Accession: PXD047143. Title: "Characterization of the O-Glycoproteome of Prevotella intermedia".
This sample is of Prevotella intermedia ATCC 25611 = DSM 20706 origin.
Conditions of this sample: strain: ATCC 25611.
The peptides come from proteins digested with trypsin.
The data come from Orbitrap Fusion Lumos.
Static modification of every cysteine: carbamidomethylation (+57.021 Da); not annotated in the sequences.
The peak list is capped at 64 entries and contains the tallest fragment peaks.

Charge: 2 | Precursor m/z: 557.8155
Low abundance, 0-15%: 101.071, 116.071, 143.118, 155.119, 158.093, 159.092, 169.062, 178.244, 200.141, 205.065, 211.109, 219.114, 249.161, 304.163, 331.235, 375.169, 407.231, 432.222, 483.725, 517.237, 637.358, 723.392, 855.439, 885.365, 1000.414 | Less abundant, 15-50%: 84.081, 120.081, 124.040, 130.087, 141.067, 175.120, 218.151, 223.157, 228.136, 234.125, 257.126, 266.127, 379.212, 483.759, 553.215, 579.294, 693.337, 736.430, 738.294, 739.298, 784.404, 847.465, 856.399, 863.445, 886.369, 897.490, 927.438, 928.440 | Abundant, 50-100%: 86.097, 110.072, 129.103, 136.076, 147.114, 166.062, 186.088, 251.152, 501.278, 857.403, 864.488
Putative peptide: IHQVE[Methyl]YLAK
Probability: 0.85
Alternative assignments: -
Mods: methylation on E5
Molecular formula: C52H83N13O14
Intensity explained: 53%
Bonds covered: 7 of 8
Measured neutral mass: 1113.616 Da
Annotated peaks: 251.15 -> b2+, 501.28 -> y8++, 129.10 -> y1-H2O+, 86.10 -> immonium L/I, 864.49 -> y7+, 136.08 -> immonium Y, 147.11 -> y1+, 110.07 -> immonium H, 223.16 -> a2+, 736.43 -> y6+, 228.14 -> QV internal, 847.47 -> y7-NH3+, 784.40 -> b6+, 84.08 -> immonium K-NH3, 130.09 -> y1-NH3+, 379.21 -> b3+, 897.49 -> b7+, 218.15 -> y2+, 266.13 -> HQ internal, 200.14 -> y2-H2O+, 331.24 -> y3+, 637.36 -> y5+, 101.07 -> immonium Q